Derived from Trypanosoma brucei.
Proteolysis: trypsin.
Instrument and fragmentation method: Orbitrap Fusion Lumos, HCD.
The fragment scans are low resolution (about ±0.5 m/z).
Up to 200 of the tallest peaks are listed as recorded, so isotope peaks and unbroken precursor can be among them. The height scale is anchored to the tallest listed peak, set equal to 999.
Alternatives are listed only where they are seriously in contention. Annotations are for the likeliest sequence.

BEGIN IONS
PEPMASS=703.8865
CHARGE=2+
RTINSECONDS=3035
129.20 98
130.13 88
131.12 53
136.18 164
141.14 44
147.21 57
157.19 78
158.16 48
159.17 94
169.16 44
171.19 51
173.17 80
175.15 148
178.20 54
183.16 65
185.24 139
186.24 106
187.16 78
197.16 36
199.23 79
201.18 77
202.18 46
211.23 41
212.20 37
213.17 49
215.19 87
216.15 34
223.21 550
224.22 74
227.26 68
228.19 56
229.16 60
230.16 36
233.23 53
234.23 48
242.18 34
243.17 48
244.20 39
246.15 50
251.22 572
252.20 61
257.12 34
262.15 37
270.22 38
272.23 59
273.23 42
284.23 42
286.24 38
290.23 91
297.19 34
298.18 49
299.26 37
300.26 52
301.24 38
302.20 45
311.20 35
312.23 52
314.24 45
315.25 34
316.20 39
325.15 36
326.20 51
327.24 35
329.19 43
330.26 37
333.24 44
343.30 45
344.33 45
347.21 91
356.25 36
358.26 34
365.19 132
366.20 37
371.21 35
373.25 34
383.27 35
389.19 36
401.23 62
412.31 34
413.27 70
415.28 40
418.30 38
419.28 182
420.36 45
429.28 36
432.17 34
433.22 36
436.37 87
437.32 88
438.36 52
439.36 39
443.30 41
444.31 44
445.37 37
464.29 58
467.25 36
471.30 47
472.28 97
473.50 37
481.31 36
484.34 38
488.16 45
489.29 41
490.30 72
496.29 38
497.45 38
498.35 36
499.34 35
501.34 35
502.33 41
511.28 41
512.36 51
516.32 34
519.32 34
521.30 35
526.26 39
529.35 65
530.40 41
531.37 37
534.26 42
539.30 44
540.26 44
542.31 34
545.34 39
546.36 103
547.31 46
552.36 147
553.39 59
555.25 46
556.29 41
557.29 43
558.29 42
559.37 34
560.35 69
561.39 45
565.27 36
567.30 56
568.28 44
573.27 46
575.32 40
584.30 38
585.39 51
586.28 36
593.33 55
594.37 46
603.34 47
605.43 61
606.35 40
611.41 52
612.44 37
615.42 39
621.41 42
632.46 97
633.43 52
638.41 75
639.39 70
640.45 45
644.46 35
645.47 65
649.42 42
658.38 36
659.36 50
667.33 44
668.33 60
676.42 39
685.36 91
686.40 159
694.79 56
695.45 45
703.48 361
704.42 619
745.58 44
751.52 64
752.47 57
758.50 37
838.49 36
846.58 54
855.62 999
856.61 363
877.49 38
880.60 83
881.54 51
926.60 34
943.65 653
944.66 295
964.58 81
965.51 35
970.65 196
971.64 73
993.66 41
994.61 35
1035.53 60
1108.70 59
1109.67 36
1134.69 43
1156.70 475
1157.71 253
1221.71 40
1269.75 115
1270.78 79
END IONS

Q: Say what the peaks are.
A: 175.15 = y1, 262.15 = y2, 418.30 = y4, 546.36 = y6, 645.47 = y7, 758.50 = y8, 855.62 = y9, 970.65 = y10, 1156.70 = y11, 1269.75 = y12, 251.22 = b2, 437.32 = b3, 552.36 = b4, 649.42 = b5, 343.30 = y3-H2O, 472.28 = y5-NH3, 233.23 = b2-H2O, 419.28 = b3-H2O, 223.21 = a2, 621.41 = a5, 159.17 = W immonium, 420.36 = b3-H2O iso1, 547.31 = y6 iso1, 553.39 = b4 iso1, 856.61 = y9 iso1, 1157.71 = y11 iso1, 1270.78 = y12 iso1

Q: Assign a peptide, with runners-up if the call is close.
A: HLWDPIVGAGVSR
ID confidence: near certain

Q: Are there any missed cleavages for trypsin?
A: None present.

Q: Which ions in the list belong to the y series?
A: y1, y2, y4, y6, y7, y8, y9, y10, y11 and y12.